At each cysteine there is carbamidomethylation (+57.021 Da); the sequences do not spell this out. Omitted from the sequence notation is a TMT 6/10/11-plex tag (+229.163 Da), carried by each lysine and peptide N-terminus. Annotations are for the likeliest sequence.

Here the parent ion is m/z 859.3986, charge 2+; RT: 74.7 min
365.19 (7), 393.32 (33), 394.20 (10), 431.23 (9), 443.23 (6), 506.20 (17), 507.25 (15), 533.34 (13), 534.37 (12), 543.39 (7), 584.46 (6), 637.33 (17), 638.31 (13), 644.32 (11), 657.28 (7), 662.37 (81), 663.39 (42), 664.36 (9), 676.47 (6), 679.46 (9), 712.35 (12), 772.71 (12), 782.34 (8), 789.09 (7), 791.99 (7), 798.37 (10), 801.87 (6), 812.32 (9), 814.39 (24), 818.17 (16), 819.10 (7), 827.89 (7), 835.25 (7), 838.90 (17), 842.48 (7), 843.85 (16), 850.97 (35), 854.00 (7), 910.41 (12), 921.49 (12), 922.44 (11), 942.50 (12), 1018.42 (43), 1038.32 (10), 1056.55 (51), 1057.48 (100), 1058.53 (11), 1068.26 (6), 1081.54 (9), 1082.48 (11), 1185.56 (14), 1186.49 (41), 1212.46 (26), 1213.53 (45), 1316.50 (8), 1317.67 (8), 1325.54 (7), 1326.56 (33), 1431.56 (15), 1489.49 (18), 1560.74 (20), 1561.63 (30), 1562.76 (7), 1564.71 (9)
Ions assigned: [(533.34, "y4"), (662.37, "y5"), (921.49, "y8"), (1081.54, "y9"), (1212.46, "y10"), (1325.54, "y11"), (393.32, "b1"), (637.33, "b3"), (1056.55, "b7"), (1185.56, "b8"), (1316.50, "b9"), (644.32, "y5-18"), (365.19, "a1"), (394.20, "b1 M+1"), (663.39, "y5 M+1"), (1317.67, "b9 M+1")]
Ranking:
1. YIMCGSDEMNIR: firm
Calculated monoisotopic mass: 1716.7836 Da | Explained intensity: 31% | Bond coverage: 7 of 11 | From protein: DDB1- and CUL4-associated factor 13 (DCAF13, Q9NV06) | Organism: Homo sapiens

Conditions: Sample organism: Homo sapiens. Experimental condition: fraction: 2. Peptides were generated by digestion with trypsin. The spectra come from Orbitrap Fusion Lumos, and fragmentation was by CID. Fragment m/z values are accurate only to about 0.5.